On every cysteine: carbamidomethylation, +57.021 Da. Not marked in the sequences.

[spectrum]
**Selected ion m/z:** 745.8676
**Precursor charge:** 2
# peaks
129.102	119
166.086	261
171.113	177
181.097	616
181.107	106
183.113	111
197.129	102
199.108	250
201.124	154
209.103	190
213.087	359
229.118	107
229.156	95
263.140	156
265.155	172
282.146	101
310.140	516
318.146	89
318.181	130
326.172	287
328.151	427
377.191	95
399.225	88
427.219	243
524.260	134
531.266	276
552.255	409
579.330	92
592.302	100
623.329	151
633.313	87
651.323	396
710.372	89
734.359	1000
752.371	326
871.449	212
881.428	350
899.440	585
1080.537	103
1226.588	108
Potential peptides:
1. HATNGAVTFPTEVF: 0.99
Mods: none; Elemental formula: C68H99N17O21; Theoretical neutral mass: 1489.7201 Da; Bonds covered: 7 of 13; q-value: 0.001; Source protein: Major sperm protein (CELE_R07E5.15, O62342); Residues: 40-53; Protein's organism: Caenorhabditis elegans; Order taken from the database: H1-A2, T3-A6, P10-E12
Fragment ions: 734.359 [b8-H2O] | 181.097 [internal PT-H2O] | 899.440 [b9] | 310.140 [internal PTE-H2O] | 328.151 [internal PTE] | 552.255 [b6] | 651.323 [b7] | 881.428 [b9-H2O] | 752.371 [b8] | 166.086 [y1] | 199.108 [internal PT] | 427.219 [internal PTEV] | 871.449 [a9] | 209.103 [b2] | 171.113 [internal AV] | 265.155 [y2] | 201.124 [internal VT] | 623.329 [a7] | 524.260 [a6] | 183.113 [internal VT-H2O] | 1226.588 [b12] | 229.118 [internal EV] | 181.107 [a2] | 592.302 [y5] | 633.313 [b7-H2O]

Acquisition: Source organism: Caenorhabditis elegans. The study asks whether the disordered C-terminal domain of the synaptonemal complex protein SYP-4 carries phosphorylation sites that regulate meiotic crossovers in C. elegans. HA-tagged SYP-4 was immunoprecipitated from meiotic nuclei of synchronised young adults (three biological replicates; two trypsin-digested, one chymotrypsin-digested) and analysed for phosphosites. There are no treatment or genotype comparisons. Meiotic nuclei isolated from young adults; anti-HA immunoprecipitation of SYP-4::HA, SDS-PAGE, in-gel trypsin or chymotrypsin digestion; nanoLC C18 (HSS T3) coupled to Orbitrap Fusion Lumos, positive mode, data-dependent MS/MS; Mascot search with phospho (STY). The protease here was chymotrypsin.